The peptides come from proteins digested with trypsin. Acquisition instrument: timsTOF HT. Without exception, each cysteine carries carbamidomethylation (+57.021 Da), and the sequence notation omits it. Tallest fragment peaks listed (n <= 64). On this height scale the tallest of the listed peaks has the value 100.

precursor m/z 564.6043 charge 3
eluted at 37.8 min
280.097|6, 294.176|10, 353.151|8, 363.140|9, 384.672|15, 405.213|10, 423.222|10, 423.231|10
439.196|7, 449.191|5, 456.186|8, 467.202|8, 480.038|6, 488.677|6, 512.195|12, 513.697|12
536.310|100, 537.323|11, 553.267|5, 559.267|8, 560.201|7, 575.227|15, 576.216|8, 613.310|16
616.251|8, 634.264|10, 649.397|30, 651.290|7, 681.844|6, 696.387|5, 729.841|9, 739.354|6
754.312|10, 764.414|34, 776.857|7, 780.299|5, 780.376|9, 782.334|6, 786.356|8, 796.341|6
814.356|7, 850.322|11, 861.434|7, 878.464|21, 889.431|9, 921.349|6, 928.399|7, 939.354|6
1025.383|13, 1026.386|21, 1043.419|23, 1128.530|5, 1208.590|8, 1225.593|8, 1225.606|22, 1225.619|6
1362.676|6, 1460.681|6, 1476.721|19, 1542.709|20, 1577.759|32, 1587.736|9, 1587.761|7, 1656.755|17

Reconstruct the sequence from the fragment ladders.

Precursor at m/z 564.6043 and 3+, hence neutral mass 1690.791 Da.

The y series goes from the C-terminus, and its starting value is water plus a proton (19.018):
y2 294.176: +275.158 = possibly F + K
y3 423.222: +129.046 = E
y4 536.310: +113.088 = L/I
y5 649.397: +113.087 = L/I
y6 764.414: +115.017 = D
y7 878.464: +114.050 = N
y(n) 1225.606: +347.142 = an unresolved gap
y(n) 1362.676: +137.070 = H
y(n) 1476.721: +114.045 = N
y(n) 1577.759: +101.038 = T
Subtract the last y ion from the whole peptide (MH+): 114.04 = N

The b ladder begins at 1.007 (a proton) and is read from the N-terminus:
b(n) 467.202: +466.195 = an unresolved gap
b(n) 651.290: +184.088 = possibly P + S
b(n) 814.356: +163.066 = Y
b(n) 928.399: +114.043 = N
b(n) 1043.419: +115.020 = D

Putting the steps together: NTNH<184.088>YNDLLE<275.158>. This is not a full sequence. I and L are not distinguished.

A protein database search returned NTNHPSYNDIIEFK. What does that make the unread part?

- PS: calculated 184.085, observed 184.088
- FK: calculated 275.163, observed 275.158
Whole peptide: calculated 1690.795 Da, measured 1690.791.

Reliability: 0.99
Peaks accounted for:
ion	m/z
y2 +FK	294.18
y3 +E	423.22
y4 +I	536.31
y5 +I	649.40
y6 +D	764.41
y7 +N	878.46
y10 +PSY	1225.61
y10++	613.31
y11 +H	1362.68
y11++	681.84
y12 +N	1476.72
y13 +T	1577.76
b4	467.20
b6 +PS	651.29
b7 +Y	814.36
b8 +N	928.40
b9 +D	1043.42
y3-H2O	405.21
y7-NH3	861.43
y10-NH3	1208.59
y12-H2O++	729.84
y13-H2O++	780.38
b4-H2O	449.19
b6-NH3	634.26
b7-H2O	796.34
b8-NH3++	456.19
b9-NH3	1026.39
b9-NH3++	513.70
a7	786.36